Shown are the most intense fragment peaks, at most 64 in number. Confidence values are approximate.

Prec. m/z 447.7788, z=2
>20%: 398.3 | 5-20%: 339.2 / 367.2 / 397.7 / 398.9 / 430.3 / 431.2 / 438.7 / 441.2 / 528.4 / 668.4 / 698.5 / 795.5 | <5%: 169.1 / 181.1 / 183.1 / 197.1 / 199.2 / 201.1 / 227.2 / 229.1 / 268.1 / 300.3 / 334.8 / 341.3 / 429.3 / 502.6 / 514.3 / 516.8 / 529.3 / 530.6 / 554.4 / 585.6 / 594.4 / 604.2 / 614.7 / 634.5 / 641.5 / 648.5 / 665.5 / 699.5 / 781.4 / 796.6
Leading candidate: VPGIFISR(+6), 99%
Precursor mass error: +0.0 ppm | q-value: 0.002 | Order not shown by the fragments: G3-I4, F5-I6, S7-R8
Peaks accounted for: 169.1 [a(2)], 197.1 [b(2)], 268.1 [y(2)], 339.2 [a(4)], 367.2 [b(4)], 398.3 [y(7)²⁺], 438.7 [prec-H2O²⁺], 528.4 [y(4)], 529.3 [y(4) M+1], 698.5 [y(6)], 699.5 [y(6) M+1], 795.5 [y(7)], 796.6 [y(7) M+1]

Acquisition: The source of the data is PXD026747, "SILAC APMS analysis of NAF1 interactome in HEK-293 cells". The sample derives from Homo sapiens. Affinity purification of GFP-tagged H/ACA RNP proteins (NAF1, NHP2, GAR1) from inducible HEK293 cells with SILAC labelling against control cells without the tagged protein. The aim is to map the interactome and the assembly intermediates of box H/ACA RNPs. Experimental condition: strain: Flp-In T-REx 293; material: cells; time: 3 h induction. Proteins were proteolysed with trypsin. Instrument of acquisition: LTQ Orbitrap Elite. MS2 resolution: low (0.5 m/z tolerance).